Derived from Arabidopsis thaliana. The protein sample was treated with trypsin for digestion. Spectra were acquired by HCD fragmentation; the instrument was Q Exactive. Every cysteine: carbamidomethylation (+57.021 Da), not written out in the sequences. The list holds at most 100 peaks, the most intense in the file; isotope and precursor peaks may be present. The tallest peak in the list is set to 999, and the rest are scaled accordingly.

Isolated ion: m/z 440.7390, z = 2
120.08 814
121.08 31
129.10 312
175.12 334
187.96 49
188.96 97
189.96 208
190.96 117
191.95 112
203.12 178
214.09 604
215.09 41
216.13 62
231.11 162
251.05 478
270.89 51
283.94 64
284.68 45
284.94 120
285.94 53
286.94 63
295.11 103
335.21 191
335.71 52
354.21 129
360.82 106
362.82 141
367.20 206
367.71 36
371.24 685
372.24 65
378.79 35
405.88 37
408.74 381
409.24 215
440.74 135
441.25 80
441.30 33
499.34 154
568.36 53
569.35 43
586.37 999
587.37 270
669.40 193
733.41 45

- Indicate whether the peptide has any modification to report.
  Yes. Reportable: oxidation on M2.

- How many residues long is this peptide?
  Number of residues: 7.

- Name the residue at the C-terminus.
  It is arginine (R).

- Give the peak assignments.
  120.08 → imm F
121.08 → imm F isotope
175.12 → y1+
216.13 → SK internal
231.11 → b2-CH4SO+
284.68 → y5-H2O++
295.11 → b2+
335.21 → y6-CH4SO++
335.71 → y6-CH4SO++ isotope
354.21 → y3-NH3+
367.20 → y6++
367.71 → y6++ isotope
371.24 → y3+
372.24 → y3+ isotope
408.74 → precursor-CH4SO++
409.24 → precursor-CH4SO++ isotope
440.74 → precursor++
441.25 → precursor++ isotope
499.34 → y4+
568.36 → y5-H2O+
586.37 → y5+
587.37 → y5+ isotope
669.40 → y6-CH4SO+
733.41 → y6+

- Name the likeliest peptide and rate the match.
  1. FM[+15.9949]SKPVR, 99%

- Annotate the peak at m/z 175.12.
  Assignment for m/z 175.12: y1+, i.e. the last residue (R), charge 1+.

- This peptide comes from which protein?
  Eukaryotic initiation factor 4A-1 (EIF4A1, P41376), residues 233 to 239 (other genes whose proteins hold it: 5).

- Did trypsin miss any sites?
  Missed sites: 0.